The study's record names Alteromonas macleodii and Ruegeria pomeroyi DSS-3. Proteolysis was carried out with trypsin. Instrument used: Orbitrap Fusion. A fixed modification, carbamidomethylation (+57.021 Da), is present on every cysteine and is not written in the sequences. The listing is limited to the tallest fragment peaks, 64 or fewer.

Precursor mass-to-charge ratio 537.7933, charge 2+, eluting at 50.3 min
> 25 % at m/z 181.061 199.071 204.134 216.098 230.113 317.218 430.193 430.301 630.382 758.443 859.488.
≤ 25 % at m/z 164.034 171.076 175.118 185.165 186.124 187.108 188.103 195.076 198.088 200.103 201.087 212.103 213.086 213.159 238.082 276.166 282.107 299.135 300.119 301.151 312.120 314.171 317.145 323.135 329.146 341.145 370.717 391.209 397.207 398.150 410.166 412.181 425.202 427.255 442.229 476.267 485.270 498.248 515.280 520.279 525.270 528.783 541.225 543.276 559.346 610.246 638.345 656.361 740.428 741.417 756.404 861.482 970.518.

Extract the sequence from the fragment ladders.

Since the precursor at m/z 537.7933 has charge 2+, its neutral mass is 1073.572 Da.

y series (read from the C-terminus; start 19.018, water plus a proton):
y2 204.134: +185.116 = perhaps G + K (order unknown)
y3 317.218: +113.084 = L/I
y4 430.301: +113.083 = L/I
y5 559.346: +129.045 = E
y6 630.382: +71.036 = A
y7 758.443: +128.061 = Q
y8 859.488: +101.045 = T
From the end of the y ladder to the whole peptide (MH+): 215.09 = perhaps N + T, or Q + S (order unknown)

b series, read from the N-terminus, starting from a proton (1.007):
b2 216.098: +215.091 = perhaps N + T, or Q + S (order unknown)
b3 317.145: +101.047 = T

Partial sequence: {215.091}TQAELL{185.116}. I and L are not distinguished.

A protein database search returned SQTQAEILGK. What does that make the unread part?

The gap of 215.091 is SQ, calculated 215.091.
The gap of 185.116 is GK, calculated 185.116.
The peptide's calculated mass is 1073.572 Da.

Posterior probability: 99%
Peak annotations:
b2: 216.098
y8: 859.488
y2: 204.134
y3: 317.218
y6: 630.382
int TQAE: 430.193
y4: 430.301
int QT: 230.113
y7: 758.443
b2-NH3: 199.071
y7-NH3: 741.417
int AEI: 314.171
y5: 559.346
b3: 317.145
y2-H2O: 186.124
int TQA: 301.151
int QAE: 329.146
int QT-H2O: 212.103
b3-H2O: 299.135
int AE: 201.087
precursor-H2O++: 528.783
b2-H2O: 198.088
a2: 188.103
int QA: 200.103
int QAEI: 442.229
y9-NH3: 970.518
b3-NH3: 300.119
y9-H2O++: 485.270
y2-NH3: 187.108
y7-H2O: 740.428
int AEIL: 427.255
y7-H2O++: 370.717